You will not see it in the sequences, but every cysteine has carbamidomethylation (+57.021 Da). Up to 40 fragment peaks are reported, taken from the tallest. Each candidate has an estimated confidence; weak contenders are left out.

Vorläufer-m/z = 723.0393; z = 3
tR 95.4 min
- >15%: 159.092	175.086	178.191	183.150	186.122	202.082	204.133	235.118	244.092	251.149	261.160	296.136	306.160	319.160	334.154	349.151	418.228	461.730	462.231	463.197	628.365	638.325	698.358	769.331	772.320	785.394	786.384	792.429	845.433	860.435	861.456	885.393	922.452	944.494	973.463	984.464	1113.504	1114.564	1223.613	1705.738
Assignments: b2 at 202.082 | b3 at 349.151 | y7++ at 461.730 | y7++ isotope at 462.231 | y5 at 638.325 | b6 at 698.358 | y6 at 785.394 | b7 at 845.433 | y7 at 922.452 | b8 at 944.494 | b10-H2O at 1114.564 | y10 at 1223.613
Plausible peptides:
- SNFVHLFVSTLHFPHEQK (confidence 99%)
PTMs: none | Theoretical neutral mass: 2166.1011 Da | Bond coverage: 8 of 17 | Protein match: Torsin-1B (TOR1B, O14657) | Position in protein: 133-150 | Neutral mass: 2166.096 Da | Residues the ladder does not order: S1-N2, V4-L6, S9-L11, P14-K18

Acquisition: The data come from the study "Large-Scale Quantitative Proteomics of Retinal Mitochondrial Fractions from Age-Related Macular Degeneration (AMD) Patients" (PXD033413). Derived from Homo sapiens. The sample: material: retinal pigment epithelium, organelle-enriched fraction; clinical group: early AMD (Minnesota Grading System stage 2). Proteolytic enzyme: trypsin. The mass spectrometer used for acquisition was Orbitrap Fusion Lumos.